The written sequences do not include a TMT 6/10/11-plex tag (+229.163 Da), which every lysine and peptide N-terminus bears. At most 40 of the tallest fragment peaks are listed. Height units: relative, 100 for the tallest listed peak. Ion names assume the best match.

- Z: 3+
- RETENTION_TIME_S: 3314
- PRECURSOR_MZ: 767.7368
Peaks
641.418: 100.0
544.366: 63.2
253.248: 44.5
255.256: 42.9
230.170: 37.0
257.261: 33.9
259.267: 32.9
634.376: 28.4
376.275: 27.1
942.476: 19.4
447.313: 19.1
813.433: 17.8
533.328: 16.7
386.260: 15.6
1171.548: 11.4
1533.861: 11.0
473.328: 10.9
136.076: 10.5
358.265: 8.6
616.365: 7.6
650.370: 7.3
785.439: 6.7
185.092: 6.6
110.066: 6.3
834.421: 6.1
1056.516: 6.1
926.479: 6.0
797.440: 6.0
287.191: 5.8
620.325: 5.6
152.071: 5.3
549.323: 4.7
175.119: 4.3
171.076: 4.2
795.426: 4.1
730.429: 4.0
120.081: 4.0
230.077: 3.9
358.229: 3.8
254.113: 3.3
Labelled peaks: no assignments
Leading candidate: no reliable match
Precursor neutral mass: 2300.189 Da

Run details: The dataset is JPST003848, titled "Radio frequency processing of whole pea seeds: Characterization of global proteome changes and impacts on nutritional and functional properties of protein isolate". The sample was obtained from Lathyrus oleraceus subsp. oleraceus. Sample details: material: seed protein isolate. The digesting enzyme was trypsin. The instrument used was Q Exactive.